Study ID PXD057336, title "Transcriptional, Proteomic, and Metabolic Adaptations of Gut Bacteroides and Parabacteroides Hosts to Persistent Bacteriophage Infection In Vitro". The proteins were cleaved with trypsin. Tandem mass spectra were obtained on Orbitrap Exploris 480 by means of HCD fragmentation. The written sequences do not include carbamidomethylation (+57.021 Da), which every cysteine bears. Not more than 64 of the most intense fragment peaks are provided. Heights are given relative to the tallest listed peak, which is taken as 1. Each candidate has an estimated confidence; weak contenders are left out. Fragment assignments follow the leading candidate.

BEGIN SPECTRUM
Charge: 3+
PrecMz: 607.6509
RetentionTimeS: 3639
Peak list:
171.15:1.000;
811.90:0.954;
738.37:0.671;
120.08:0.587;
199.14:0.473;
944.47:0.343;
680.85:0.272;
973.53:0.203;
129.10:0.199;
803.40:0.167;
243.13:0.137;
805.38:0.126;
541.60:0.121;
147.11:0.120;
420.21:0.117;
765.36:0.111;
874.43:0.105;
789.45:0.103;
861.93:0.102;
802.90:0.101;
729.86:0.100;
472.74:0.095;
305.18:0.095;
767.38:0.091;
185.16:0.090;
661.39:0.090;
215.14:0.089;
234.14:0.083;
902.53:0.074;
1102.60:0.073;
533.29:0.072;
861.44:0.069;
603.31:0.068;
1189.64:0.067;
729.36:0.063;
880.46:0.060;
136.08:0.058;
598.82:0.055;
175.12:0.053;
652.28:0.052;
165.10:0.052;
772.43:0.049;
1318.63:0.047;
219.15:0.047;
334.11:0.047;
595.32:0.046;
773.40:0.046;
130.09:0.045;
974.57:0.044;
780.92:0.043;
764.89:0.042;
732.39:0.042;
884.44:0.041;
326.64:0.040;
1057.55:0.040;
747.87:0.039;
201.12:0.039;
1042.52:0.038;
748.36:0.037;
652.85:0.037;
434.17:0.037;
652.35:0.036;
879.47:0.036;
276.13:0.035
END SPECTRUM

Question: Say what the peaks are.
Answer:
147.11 y1 +K
234.14 y2 +S
305.18 y3 +A
420.21 y4 +D
533.29 y5 +I
661.39 y6 +K
789.45 y7 +Q
902.53 y8 +I
1102.60 y10 +EA
1189.64 y11 +S
595.32 y11 2+
652.35 y12 2+ +N
680.85 y13 2+ +G
738.37 y14 2+ +N[Deamidated]
811.90 y15 2+ +F
541.60 y15 3+
861.44 y16 2+ +V
199.14 b2 +VV
129.10 y1-H2O
130.09 y1-NH3
772.43 y7-NH3
729.36 y14-H2O 2+
729.86 y14-NH3 2+
802.90 y15-H2O 2+
803.40 y15-NH3 2+
171.15 a2
434.17 internal FN[Deamidated]GN
120.08 Imm-F

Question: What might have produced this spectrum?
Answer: VVFN[Deamidated]GNSEAIQKIDASK [very high]